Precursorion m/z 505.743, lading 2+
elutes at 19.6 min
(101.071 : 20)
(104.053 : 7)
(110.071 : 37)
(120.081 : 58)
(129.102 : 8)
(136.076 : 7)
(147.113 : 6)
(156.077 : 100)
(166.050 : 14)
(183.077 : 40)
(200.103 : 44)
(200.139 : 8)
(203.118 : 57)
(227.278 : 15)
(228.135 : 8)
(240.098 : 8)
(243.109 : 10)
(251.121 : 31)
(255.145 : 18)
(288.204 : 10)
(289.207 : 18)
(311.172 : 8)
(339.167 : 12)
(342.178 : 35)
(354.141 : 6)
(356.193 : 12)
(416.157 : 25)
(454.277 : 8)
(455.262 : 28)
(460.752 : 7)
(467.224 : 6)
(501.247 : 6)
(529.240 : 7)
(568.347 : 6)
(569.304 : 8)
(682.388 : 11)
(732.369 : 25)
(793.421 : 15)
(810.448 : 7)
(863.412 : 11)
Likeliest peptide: FMYDHLGK
Confidence in the match: 85%
Next best: -
Formula: C47H67N11O12S
Share of listed intensity explained: 31%
Backbone bonds with an ion: 5 of 7
Neutral mass: 1009.471 Da
Termini: one end was not made by the enzyme
Marked peaks: 120.081 [immonium F] | 110.071 [immonium H] | 251.121 [a2] | 416.157 [internal-YDH] | 732.369 [y6] | 863.412 [y7] | 454.277 [y4] | 569.304 [y5] | 129.102 [y1-H2O] | 529.240 [internal-YDHL] | 104.053 [immonium M] | 136.076 [immonium Y] | 147.113 [y1]

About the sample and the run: The peptides result from digestion with trypsin. Fragmentation mode: HCD.